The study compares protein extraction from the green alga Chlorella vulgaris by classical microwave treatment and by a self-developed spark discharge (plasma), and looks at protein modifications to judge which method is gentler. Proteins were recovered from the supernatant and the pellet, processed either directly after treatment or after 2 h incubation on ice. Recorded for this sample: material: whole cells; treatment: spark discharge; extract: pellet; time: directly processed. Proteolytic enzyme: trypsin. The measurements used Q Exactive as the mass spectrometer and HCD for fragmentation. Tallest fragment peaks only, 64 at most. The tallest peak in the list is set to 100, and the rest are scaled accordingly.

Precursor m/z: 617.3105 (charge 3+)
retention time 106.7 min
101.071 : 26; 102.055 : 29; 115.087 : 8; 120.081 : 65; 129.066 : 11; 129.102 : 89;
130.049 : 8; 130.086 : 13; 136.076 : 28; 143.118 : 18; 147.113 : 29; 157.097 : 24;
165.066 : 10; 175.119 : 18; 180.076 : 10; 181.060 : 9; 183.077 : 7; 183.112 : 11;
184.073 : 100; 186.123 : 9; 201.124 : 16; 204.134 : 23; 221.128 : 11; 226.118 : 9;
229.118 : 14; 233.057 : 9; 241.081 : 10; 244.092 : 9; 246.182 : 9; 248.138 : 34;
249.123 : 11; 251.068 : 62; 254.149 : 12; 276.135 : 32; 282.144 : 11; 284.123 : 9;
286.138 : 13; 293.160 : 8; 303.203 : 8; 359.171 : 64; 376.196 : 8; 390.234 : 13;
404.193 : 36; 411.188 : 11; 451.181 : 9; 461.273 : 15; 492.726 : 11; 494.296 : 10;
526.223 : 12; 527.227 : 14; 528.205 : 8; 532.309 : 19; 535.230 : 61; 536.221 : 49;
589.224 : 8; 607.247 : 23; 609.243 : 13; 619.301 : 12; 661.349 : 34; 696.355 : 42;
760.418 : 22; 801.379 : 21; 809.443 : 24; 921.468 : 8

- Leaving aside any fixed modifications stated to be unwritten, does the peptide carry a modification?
  Negative.

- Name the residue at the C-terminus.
  Lysine [K].

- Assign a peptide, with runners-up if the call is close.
  GVEATFVEEQVEAASVGK (confidence 99%)

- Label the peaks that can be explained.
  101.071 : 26 [imm Q]; 102.055 : 29 [imm E]; 115.087 : 8 [?]; 120.081 : 65 [imm F]; 129.066 : 11 [?]; 129.102 : 89 [a2];
130.049 : 8 [?]; 130.086 : 13 [y1-NH3]; 136.076 : 28 [?]; 143.118 : 18 [?]; 147.113 : 29 [y1]; 157.097 : 24 [b2];
165.066 : 10 [?]; 175.119 : 18 [?]; 180.076 : 10 [?]; 181.060 : 9 [?]; 183.077 : 7 [?]; 183.112 : 11 [?];
184.073 : 100 [?]; 186.123 : 9 [y2-H2O]; 201.124 : 16 [?]; 204.134 : 23 [y2]; 221.128 : 11 [?]; 226.118 : 9 [?];
229.118 : 14 [?]; 233.057 : 9 [?]; 241.081 : 10 [?]; 244.092 : 9 [?]; 246.182 : 9 [?]; 248.138 : 34 [?];
249.123 : 11 [?]; 251.068 : 62 [?]; 254.149 : 12 [?]; 276.135 : 32 [?]; 282.144 : 11 [?]; 284.123 : 9 [?];
286.138 : 13 [b3]; 293.160 : 8 [?]; 303.203 : 8 [y3]; 359.171 : 64 [?]; 376.196 : 8 [?]; 390.234 : 13 [y4];
404.193 : 36 [?]; 411.188 : 11 [?]; 451.181 : 9 [?]; 461.273 : 15 [y5]; 492.726 : 11 [?]; 494.296 : 10 [?];
526.223 : 12 [?]; 527.227 : 14 [?]; 528.205 : 8 [?]; 532.309 : 19 [y6]; 535.230 : 61 [?]; 536.221 : 49 [?];
589.224 : 8 [?]; 607.247 : 23 [?]; 609.243 : 13 [?]; 619.301 : 12 [?]; 661.349 : 34 [y7]; 696.355 : 42 [?];
760.418 : 22 [y8]; 801.379 : 21 [?]; 809.443 : 24 [?]; 921.468 : 8 [?]

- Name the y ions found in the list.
  y1, y2, y3, y4, y5, y6, y7 and y8.

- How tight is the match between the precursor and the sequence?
  A theoretical m/z of 617.3108 puts the error at -0.5 ppm.

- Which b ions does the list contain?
  b2 and b3.